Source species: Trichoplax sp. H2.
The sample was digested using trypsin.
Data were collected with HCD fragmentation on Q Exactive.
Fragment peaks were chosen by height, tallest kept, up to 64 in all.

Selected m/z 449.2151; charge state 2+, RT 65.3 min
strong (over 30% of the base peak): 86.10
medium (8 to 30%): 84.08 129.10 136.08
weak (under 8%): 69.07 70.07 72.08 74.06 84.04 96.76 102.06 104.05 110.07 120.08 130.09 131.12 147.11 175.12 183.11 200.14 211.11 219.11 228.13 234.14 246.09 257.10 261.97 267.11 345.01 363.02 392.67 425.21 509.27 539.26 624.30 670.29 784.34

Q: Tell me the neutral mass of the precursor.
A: It comes to 896.416 Da, via (m/z − 1.00728) × 2.

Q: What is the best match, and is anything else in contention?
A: {"INMNYSR": "very high, 99%"}

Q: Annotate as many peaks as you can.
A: 86.10 (imm L/I); 104.05 (imm M); 136.08 (imm Y); 175.12 (y1+); 200.14 (a2+); 211.11 (b2-NH3+); 228.13 (b2+); 246.09 (NM internal); 392.67 (y6++); 425.21 (y3+); 539.26 (y4+); 670.29 (y5+); 784.34 (y6+)